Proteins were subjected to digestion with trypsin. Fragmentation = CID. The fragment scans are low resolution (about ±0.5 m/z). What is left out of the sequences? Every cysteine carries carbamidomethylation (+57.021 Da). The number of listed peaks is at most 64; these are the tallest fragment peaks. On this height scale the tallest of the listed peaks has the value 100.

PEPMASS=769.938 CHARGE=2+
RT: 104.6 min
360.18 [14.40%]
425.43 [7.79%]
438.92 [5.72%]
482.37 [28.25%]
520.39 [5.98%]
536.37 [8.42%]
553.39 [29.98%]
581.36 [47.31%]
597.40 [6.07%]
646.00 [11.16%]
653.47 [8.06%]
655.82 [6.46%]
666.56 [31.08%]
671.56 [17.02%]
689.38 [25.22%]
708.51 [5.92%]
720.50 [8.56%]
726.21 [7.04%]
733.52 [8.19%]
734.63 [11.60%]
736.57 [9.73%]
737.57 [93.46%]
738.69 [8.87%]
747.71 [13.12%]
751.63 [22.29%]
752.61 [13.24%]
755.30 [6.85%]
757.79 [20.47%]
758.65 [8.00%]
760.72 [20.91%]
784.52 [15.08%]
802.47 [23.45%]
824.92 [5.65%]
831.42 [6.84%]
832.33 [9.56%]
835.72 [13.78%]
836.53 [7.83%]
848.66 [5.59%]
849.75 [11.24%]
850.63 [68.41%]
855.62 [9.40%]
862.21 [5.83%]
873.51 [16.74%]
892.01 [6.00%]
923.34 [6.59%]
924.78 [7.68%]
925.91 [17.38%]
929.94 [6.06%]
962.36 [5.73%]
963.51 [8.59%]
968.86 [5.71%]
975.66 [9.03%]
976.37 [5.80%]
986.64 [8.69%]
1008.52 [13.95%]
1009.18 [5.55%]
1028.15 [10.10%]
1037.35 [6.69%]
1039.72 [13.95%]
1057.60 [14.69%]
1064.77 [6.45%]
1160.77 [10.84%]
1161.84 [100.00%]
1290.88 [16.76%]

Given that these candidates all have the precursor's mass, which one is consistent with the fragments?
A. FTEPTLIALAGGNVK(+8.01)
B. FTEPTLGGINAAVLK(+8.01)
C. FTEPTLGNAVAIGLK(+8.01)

Candidate A: FTEPTLIALAGGNVK(+8.01). b and y ions that find a matching peak: 17 for A, 11 for B and 10 for C.

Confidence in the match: 99%
Labelled peaks:
y4+ 425.43
y5+ 482.37
y6+ 553.39
y7+ 666.56
y8+ 737.57
y9+ 850.63
y11+ 1064.77
y12+ 1161.84
y12++ 581.36
y13+ 1290.88
y13++ 646.00
b6+ 689.38
b7+ 802.47
b8+ 873.51
b9+ 986.64
b10+ 1057.60
y6-NH3+ 536.37
y8-NH3+ 720.50
b3-H2O+ 360.18
b7-H2O+ 784.52
b8-H2O+ 855.62
b10-H2O+ 1039.72
y8+ M+1 738.69